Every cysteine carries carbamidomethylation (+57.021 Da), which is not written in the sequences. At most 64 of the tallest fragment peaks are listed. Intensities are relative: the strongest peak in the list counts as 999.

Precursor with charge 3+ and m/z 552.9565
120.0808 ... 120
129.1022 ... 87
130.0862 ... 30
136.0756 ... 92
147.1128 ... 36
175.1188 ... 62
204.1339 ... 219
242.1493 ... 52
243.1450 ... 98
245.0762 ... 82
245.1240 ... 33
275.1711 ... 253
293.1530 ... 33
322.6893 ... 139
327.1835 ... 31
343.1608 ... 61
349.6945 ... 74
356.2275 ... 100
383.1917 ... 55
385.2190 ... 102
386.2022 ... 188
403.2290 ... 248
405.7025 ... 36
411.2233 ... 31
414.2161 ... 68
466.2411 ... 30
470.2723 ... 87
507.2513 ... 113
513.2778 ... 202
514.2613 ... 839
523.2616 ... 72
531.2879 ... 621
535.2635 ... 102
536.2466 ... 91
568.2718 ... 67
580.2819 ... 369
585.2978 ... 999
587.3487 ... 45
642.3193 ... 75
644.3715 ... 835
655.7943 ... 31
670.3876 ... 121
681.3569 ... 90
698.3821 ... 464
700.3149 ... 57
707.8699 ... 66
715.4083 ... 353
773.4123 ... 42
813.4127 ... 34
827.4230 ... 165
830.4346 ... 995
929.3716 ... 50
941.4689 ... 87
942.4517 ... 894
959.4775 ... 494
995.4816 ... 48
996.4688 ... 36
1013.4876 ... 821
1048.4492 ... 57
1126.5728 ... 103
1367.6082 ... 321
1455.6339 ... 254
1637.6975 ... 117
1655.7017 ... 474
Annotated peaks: no assignments
Candidate: no reliable match
Precursor neutral mass: 1655.848 Da

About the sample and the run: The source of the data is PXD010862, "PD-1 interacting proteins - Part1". The sample was sourced from Mus musculus. The sample: material: CD4+ effector T cells; extract: Strep-Tactin affinity purification of PD-1 complexes. enzyme=trypsin. The measurements were made on Orbitrap Fusion Lumos. Fragment peaks have been charge-reduced to 1+ wherever their charge could be determined.